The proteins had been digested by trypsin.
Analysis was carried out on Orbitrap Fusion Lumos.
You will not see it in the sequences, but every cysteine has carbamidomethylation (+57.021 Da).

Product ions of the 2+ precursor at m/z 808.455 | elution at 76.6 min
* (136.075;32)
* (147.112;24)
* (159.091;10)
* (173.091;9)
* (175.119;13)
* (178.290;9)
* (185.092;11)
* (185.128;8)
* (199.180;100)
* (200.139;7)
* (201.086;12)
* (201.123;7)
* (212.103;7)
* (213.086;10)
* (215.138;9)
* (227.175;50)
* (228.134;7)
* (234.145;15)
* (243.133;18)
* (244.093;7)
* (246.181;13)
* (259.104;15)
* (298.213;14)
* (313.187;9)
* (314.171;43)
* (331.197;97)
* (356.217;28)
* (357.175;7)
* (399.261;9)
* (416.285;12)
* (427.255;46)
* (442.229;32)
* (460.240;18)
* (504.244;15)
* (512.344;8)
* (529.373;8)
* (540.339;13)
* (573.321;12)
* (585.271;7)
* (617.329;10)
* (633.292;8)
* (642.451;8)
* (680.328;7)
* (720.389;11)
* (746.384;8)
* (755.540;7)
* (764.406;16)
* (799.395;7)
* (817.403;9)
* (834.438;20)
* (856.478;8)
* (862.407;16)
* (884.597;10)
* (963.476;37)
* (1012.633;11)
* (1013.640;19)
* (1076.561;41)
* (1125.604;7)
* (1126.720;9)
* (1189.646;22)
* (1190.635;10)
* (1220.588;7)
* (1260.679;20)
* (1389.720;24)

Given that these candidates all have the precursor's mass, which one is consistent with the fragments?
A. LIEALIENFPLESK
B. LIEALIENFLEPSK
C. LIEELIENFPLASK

B (LIEALIENFLEPSK). b and y ion matches: 14 for A, 16 for B and 6 for C.

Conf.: firm, 99%
Annotated peaks: 147.112 [y1+], 173.091 [internal EA-CO], 185.092 [internal PS], 185.128 [internal AL], 199.180 [a2+], 201.086 [internal EA], 215.138 [internal IE-CO], 227.175 [b2+], 234.145 [y2+], 243.133 [internal IE], 244.093 [internal EN], 298.213 [internal ALI], 313.187 [y3-H2O+], 314.171 [y3-NH3+], 331.197 [y3+], 356.217 [b3+], 357.175 [internal IEN], 399.261 [a4+], 427.255 [b4+], 442.229 [y4-H2O+], 460.240 [y4+], 504.244 [internal IENF], 512.344 [a5+], 540.339 [b5+], 573.321 [y5+], 720.389 [y6+], 817.403 [y7-NH3+], 834.438 [y7+], 963.476 [y8+], 1076.561 [y9+], 1189.646 [y10+], 1260.679 [y11+], 1389.720 [y12+]
Likely co-fragmented peptide: ETSGNLEQLLLAVVK (2+, m/z 807.46): 246.181 [y2+], 416.285 [y4+], 529.373 [y5+], 642.451 [y6+], 755.540 [y7+], 1012.633 [y9+]